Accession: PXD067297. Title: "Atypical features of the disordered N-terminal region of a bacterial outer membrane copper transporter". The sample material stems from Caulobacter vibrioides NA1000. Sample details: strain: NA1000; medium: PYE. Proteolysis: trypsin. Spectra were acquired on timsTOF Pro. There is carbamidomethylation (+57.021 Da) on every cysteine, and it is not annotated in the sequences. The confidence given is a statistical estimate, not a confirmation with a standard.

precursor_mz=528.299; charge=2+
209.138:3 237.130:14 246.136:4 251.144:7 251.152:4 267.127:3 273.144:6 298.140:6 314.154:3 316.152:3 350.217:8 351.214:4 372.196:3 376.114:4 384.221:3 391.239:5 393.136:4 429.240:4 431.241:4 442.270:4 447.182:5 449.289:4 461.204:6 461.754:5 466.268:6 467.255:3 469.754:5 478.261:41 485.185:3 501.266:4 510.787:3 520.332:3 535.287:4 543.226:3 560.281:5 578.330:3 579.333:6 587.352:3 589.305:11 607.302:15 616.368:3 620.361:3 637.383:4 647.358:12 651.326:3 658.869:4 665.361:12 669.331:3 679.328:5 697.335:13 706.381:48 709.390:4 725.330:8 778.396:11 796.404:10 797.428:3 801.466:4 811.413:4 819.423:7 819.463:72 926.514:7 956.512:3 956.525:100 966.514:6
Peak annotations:
209.138 a2
237.130 b2
251.152 HL internal
298.140 VES-H2O internal
316.152 VES internal
350.217 b3
391.239 y3
449.289 b4
461.204 ESMI internal
469.754 y8-H2O^2
478.261 y4
578.330 b5
589.305 y5-H2O
607.302 y5
647.358 b6-H2O
665.361 b6
706.381 y6
778.396 b7-H2O
796.404 b7
801.466 y7-H2O
819.463 y7
956.525 y8
Interpretation: VHLVESMIK
Match probability: 0.99
Modified residues: none
Calculated monoisotopic mass: 1054.5845 Da
Share of listed intensity explained: 68%
Cleavages seen: 7 of 8
From protein: Ribosomal RNA small subunit methyltransferase G (rsmG, B8GW32)
Residues: 104-112
Observed mass: 1054.583 Da
Order taken from the database: I8-K9